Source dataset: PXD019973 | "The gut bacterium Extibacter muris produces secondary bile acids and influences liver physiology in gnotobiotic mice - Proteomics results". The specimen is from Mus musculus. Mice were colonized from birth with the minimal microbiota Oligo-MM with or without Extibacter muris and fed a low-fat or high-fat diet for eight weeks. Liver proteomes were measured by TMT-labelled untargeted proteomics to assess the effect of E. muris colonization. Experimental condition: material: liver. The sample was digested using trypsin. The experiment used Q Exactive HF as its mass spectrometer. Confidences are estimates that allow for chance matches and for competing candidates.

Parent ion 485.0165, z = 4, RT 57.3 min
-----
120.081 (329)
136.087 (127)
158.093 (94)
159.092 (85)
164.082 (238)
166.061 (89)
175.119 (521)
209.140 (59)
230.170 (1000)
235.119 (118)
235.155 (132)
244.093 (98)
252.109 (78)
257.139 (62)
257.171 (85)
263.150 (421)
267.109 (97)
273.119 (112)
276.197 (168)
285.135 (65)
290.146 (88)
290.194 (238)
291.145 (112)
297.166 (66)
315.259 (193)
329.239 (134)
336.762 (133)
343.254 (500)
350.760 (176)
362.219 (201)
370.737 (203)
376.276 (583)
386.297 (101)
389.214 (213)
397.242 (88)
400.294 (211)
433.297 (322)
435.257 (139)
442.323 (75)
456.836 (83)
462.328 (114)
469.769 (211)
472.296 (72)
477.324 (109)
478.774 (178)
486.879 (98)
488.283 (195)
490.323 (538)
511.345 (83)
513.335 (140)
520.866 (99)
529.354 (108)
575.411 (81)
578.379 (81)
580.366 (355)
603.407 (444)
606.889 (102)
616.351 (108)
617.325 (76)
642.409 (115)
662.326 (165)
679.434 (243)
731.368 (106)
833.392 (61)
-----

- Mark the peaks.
  230.170 [whole tag] | 490.323 [b2] | 175.119 [y1] | 343.254 [b1] | 603.407 [b3] | 120.081 [imm(F)] | 389.214 [y3] | 469.769 [b6-H2O²⁺] | 370.737 [b4²⁺] | 488.283 [y4] | 315.259 [a1] | 478.774 [b6²⁺] | 435.257 [b5²⁺] | 462.328 [a2] | 273.119 [y2-NH3] | 731.368 [y6] | 158.093 [y1-NH3] | 290.146 [y2] | 575.411 [a3] | 617.325 [y5]

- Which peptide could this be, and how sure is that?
  (+229.16)-LFLHESIHNEVVDR [0.99]

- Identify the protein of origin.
  Alpha-aminoadipic semialdehyde dehydrogenase (Aldh7a1, Q9DBF1), residues 336 to 349.

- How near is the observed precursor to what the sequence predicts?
  Since the calculated m/z is 485.0165, the error works out to 0.0 ppm.